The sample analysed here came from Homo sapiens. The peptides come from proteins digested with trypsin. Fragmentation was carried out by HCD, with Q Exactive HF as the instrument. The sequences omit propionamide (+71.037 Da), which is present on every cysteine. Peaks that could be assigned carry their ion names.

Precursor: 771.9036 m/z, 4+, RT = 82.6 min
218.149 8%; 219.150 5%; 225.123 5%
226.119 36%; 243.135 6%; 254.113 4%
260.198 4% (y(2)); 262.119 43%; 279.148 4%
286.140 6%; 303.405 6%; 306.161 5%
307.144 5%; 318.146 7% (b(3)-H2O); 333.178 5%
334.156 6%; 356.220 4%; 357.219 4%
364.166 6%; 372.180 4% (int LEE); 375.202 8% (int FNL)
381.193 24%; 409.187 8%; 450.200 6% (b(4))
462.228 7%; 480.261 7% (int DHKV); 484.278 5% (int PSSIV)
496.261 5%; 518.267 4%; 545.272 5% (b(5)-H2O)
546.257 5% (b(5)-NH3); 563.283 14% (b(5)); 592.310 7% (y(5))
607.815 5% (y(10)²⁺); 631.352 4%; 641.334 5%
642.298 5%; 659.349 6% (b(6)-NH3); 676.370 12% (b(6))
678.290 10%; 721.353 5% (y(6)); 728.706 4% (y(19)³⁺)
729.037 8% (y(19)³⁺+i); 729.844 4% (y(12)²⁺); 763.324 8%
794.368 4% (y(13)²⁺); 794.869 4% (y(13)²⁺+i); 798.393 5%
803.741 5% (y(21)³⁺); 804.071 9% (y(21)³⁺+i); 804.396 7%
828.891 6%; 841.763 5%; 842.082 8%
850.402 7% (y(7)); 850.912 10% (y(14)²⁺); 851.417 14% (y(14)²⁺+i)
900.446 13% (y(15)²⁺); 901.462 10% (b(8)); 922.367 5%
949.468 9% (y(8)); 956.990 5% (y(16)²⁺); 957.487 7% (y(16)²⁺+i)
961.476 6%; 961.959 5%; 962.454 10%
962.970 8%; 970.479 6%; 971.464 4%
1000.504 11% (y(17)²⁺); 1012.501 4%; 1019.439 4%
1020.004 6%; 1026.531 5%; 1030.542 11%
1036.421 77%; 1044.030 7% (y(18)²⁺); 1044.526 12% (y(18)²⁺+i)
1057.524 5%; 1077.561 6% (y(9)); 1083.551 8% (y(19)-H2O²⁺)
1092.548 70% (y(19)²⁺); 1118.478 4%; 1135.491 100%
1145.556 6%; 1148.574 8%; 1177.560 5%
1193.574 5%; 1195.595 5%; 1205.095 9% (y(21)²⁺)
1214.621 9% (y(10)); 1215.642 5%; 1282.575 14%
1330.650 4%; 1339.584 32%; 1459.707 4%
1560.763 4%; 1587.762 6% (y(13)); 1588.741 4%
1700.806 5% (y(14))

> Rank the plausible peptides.
- TSFNLLPQPSSIVLEEDHKVEESCAIK - 0.90

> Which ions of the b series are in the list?
b4, b5, b6 and b8.

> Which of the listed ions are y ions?
y2, y5, y6, y7, y8, y9, y10, y12, y13, y14, y15, y16, y17, y18, y19 and y21.

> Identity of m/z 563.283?
The peak at m/z 563.283 is the ion b(5), which here means the first 5 residues (TSFNL), charge 1+.